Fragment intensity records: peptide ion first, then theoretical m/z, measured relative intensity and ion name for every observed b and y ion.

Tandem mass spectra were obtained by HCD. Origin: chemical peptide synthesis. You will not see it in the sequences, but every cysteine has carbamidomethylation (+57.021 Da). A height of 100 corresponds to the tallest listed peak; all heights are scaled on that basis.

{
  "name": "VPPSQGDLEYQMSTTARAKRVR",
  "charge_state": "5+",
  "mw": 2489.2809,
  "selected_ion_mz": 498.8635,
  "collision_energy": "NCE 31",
  "ms2": [[175.119, 31, "y1"], [197.128, 18, "b2"], [274.187, 22, "y2"], [353.556, 4, "y9+++"], [381.213, 4, "b4"], [382.567, 31, "y10+++"], [426.247, 89, "y11+++"], [468.933, 49, "y12+++"], [509.272, 11, "b5"], [523.288, 100, "y13+++"], [529.831, 9, "y9++"], [566.293, 36, "b6"], [573.347, 36, "y10++"], [603.997, 11, "y15+++"], [638.867, 51, "y11++"], [642.339, 2, "y16+++"], [681.320, 31, "b7"], [702.896, 20, "y12++"], [784.428, 9, "y13++"], [794.404, 13, "b8"], [923.447, 11, "b9"]]
}

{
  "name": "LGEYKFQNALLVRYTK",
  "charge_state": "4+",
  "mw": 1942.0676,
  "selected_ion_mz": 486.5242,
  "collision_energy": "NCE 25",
  "ms2": [[147.113, 4, "y1"], [171.113, 7, "b2"], [300.155, 1, "b3"], [390.242, 2, "y6++"], [446.784, 3, "y7++"], [494.293, 3, "y12+++"], [539.324, 3, "y9++"], [548.647, 17, "y13+++"], [567.325, 2, "y4"], [591.661, 12, "y14+++"], [603.354, 2, "y10++"], [610.668, 100, "y15+++"], [666.393, 3, "y5"], [676.888, 7, "y11++"], [740.935, 4, "y12++"], [779.477, 5, "y6"], [822.467, 3, "y13++"], [892.561, 2, "y7"]]
}

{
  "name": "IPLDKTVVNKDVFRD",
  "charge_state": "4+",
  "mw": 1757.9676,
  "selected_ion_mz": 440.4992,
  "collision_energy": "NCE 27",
  "ms2": [[134.045, 1, "y1"], [211.144, 6, "b2"], [390.206, 2, "y6++"], [437.214, 7, "y3"], [447.227, 6, "y7++"], [479.256, 3, "y12+++"], [496.762, 9, "y8++"], [516.951, 12, "y13+++"], [536.283, 9, "y4"], [546.296, 5, "y9++"], [549.302, 100, "y14+++"], [567.350, 1, "b5"], [596.820, 5, "y10++"], [651.310, 13, "y5"], [660.867, 6, "y11++"], [718.381, 16, "y12++"], [774.923, 9, "y13++"], [779.405, 3, "y6"], [893.448, 4, "y7"]]
}

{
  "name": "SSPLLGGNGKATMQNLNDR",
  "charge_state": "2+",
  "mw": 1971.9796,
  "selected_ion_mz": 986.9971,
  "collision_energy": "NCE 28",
  "ms2": [[175.119, 17, "y1"], [272.124, 4, "b3"], [385.208, 17, "b4"], [404.189, 8, "y3"], [498.292, 4, "b5"], [517.273, 3, "y4"], [631.316, 11, "y5"], [709.844, 3, "y13++"], [738.355, 22, "y14++"], [794.897, 23, "y15++"], [890.415, 4, "y7"], [899.965, 100, "y17++"], [911.495, 4, "b10"], [943.481, 5, "y18++"], [982.532, 10, "b11"], [991.463, 17, "y8"], [1062.500, 28, "y9"], [1214.620, 4, "b13"], [1247.616, 10, "y11"], [1418.681, 9, "y13"], [1475.702, 24, "y14"], [1588.786, 5, "y15"]]
}

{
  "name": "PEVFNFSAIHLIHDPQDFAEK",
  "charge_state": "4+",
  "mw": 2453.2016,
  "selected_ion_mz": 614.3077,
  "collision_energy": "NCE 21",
  "ms2": [[227.103, 67, "b2"], [417.703, 67, "y7++"], [540.944, 67, "b14+++"], [710.353, 67, "y18+++"], [725.360, 33, "y12++"], [743.376, 100, "y19+++"], [810.912, 33, "b14++"]]
}

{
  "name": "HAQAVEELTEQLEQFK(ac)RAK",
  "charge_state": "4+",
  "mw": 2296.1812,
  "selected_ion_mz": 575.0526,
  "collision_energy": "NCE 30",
  "ms2": [[147.113, 6, "y1"], [204.603, 2, "b4++"], [209.103, 7, "b2"], [218.150, 2, "y2"], [254.137, 6, "b5++"], [337.162, 14, "b3"], [374.251, 5, "y3"], [383.180, 3, "b7++"], [408.199, 61, "b4"], [474.767, 2, "y7++"], [490.246, 3, "b9++"], [507.267, 37, "b5"], [511.619, 2, "y12+++"], [531.309, 9, "y8++"], [544.357, 2, "y4"], [595.338, 24, "y9++"], [636.310, 25, "b6"], [659.859, 35, "y10++"], [691.425, 3, "y5"], [710.383, 100, "y11++"], [765.353, 41, "b7"], [766.925, 38, "y12++"], [819.484, 6, "y6"], [831.446, 42, "y13++"], [878.437, 17, "b8"], [895.968, 37, "y14++"], [948.526, 6, "y7"], [1061.610, 3, "y8"]]
}

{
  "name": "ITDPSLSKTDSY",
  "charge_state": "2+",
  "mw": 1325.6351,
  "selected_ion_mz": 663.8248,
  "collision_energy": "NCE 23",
  "ms2": [[182.081, 12, "y1"], [215.139, 44, "b2"], [269.113, 13, "y2"], [330.166, 40, "b3"], [384.140, 2, "y3"], [427.219, 2, "b4"], [485.188, 2, "y4"], [499.245, 91, "y9++"], [514.251, 4, "b5"], [529.772, 2, "b10++"], [556.759, 54, "y10++"], [573.288, 7, "b11++"], [607.283, 8, "y11++"], [613.283, 9, "y5"], [627.335, 9, "b6"], [700.315, 33, "y6"], [714.367, 4, "b7"], [813.399, 10, "y7"], [842.462, 1, "b8"], [900.431, 13, "y8"], [943.509, 2, "b9"], [997.484, 100, "y9"], [1058.536, 8, "b10"], [1112.511, 50, "y10"], [1145.568, 5, "b11"], [1213.558, 15, "y11"]]
}

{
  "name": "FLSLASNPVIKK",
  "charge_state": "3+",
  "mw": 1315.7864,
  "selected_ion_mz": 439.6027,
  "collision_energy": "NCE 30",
  "ms2": [[147.113, 22, "y1"], [261.160, 43, "b2"], [275.208, 33, "y2"], [292.710, 26, "y5++"], [348.192, 13, "b3"], [349.732, 6, "y6++"], [388.292, 35, "y3"], [393.248, 7, "y7++"], [428.766, 30, "y8++"], [461.276, 2, "b4"], [485.308, 17, "y9++"], [487.360, 11, "y4"], [528.824, 50, "y10++"], [532.313, 4, "b5"], [584.413, 85, "y5"], [698.456, 20, "y6"], [733.388, 2, "b7"], [785.488, 52, "y7"], [856.525, 100, "y8"], [969.609, 6, "y9"], [1056.641, 4, "y10"]]
}

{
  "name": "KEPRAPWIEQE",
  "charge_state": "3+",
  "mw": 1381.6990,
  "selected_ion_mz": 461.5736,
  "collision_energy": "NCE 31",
  "ms2": [[148.060, 84, "y1"], [258.145, 9, "b2"], [276.119, 6, "y2"], [291.672, 2, "b5++"], [340.198, 5, "b6++"], [433.238, 73, "b7++"], [489.780, 100, "b8++"], [511.299, 5, "b4"], [554.301, 63, "b9++"], [582.336, 6, "b5"], [618.330, 13, "b10++"], [679.389, 4, "b6"], [865.468, 35, "b7"], [1107.595, 7, "b9"]]
}

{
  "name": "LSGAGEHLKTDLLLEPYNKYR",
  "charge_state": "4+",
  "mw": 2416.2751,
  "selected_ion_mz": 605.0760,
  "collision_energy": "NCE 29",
  "ms2": [[175.119, 26, "y1"], [201.123, 32, "b2"], [420.722, 53, "y6++"], [541.785, 11, "y8++"], [555.283, 21, "b11++"], [580.320, 11, "y4"], [598.327, 16, "y9++"], [611.825, 21, "b12++"], [654.869, 11, "y10++"], [668.367, 11, "b13++"], [697.041, 16, "y17+++"], [720.720, 11, "y18+++"], [739.727, 74, "y19+++"], [743.383, 11, "y5"], [768.738, 100, "y20+++"], [840.436, 68, "y6"], [969.479, 21, "y7"], [1082.563, 11, "y8"]]
}

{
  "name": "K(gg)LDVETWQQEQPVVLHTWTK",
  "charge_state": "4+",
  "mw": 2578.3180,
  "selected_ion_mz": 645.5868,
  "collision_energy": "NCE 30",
  "ms2": [[147.113, 8, "y1"], [248.160, 12, "y2"], [336.677, 4, "y5++"], [356.229, 13, "b2"], [393.219, 5, "y6++"], [400.711, 5, "b6++"], [434.240, 10, "y3"], [442.753, 8, "y7++"], [471.256, 23, "b3"], [492.287, 2, "y8++"], [493.751, 8, "b7++"], [531.951, 3, "y13+++"], [535.287, 23, "y4"], [540.814, 75, "y9++"], [557.780, 6, "b8++"], [570.325, 27, "b4"], [593.977, 5, "y14+++"], [604.843, 5, "y10++"], [621.809, 5, "b9++"], [627.660, 2, "y15+++"], [669.364, 17, "y11++"], [672.346, 34, "y5"], [682.353, 3, "b16+++"], [699.367, 49, "b5"], [733.394, 29, "y12++"], [785.430, 38, "y6"], [797.423, 18, "y13++"], [800.415, 100, "b6"], [884.499, 37, "y7"], [890.462, 6, "y14++"], [940.986, 4, "y15++"], [983.567, 8, "y8"], [986.494, 25, "b7"], [1080.620, 74, "y9"], [1114.553, 6, "b8"], [1208.679, 4, "y10"], [1337.721, 4, "y11"]]
}

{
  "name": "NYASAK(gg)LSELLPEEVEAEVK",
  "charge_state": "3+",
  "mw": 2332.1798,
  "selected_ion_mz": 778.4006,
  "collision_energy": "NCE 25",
  "ms2": [[147.113, 2, "y1"], [246.181, 3, "y2"], [278.114, 19, "b2"], [349.151, 11, "b3"], [436.183, 3, "b4"], [446.261, 2, "y4"], [507.220, 1, "b5"], [515.259, 59, "y9++"], [539.762, 5, "b9++"], [571.801, 6, "y10++"], [575.304, 3, "y5"], [596.304, 10, "b10++"], [652.846, 3, "b11++"], [674.372, 4, "y6"], [749.358, 3, "b6"], [803.415, 5, "y7"], [862.442, 3, "b7"], [913.991, 1, "y15++"], [932.457, 5, "y8"], [949.474, 2, "b8"], [993.026, 4, "y17++"], [1028.544, 12, "y18++"], [1029.510, 100, "y9"], [1078.516, 6, "b9"], [1142.594, 7, "y10"], [1191.600, 14, "b10"], [1255.678, 2, "y11"], [1304.684, 11, "b11"], [1384.721, 1, "y12"], [1471.753, 1, "y13"]]
}

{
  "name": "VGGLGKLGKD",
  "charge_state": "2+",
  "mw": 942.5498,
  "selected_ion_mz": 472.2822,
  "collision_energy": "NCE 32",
  "ms2": [[134.045, 5, "y1"], [157.097, 28, "b2"], [214.119, 30, "b3"], [262.140, 4, "y2"], [309.184, 3, "y6++"], [319.161, 13, "y3"], [327.203, 4, "b4"], [365.727, 9, "y7++"], [394.237, 18, "y8++"], [405.763, 2, "b9++"], [422.748, 60, "y9++"], [432.245, 15, "y4"], [512.319, 2, "b6"], [560.340, 9, "y5"], [617.362, 69, "y6"], [625.403, 3, "b7"], [682.425, 3, "b8"], [730.446, 10, "y7"], [787.467, 37, "y8"], [844.489, 100, "y9"]]
}